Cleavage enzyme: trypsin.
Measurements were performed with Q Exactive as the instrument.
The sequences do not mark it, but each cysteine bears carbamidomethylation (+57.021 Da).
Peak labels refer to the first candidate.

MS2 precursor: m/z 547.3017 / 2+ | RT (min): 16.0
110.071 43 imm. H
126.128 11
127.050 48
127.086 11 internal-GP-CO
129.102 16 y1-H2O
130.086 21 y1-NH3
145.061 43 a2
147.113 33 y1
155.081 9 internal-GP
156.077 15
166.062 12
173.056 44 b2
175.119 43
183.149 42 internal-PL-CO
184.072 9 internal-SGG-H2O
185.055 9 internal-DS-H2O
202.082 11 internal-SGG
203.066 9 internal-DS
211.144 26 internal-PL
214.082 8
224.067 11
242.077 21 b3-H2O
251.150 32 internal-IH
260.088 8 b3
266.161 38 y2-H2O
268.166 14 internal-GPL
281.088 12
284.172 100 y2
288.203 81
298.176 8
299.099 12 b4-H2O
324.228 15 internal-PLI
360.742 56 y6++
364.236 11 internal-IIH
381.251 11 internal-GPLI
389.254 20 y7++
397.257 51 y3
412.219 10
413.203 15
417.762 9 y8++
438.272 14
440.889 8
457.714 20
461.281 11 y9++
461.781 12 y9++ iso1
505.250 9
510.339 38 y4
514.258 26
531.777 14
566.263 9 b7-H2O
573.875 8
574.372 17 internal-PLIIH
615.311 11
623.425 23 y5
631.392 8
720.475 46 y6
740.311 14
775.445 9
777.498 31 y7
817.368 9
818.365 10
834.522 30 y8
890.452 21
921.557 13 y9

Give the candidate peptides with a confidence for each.
1. GDSGGPLIIHK (99%)

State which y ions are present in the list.
y1, y2, y3, y4, y5, y6, y7, y8 and y9.

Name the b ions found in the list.
b2 and b3.

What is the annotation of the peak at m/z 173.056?
Identity of m/z 173.056: b2 - the first 2 residues (GD), charge 1+.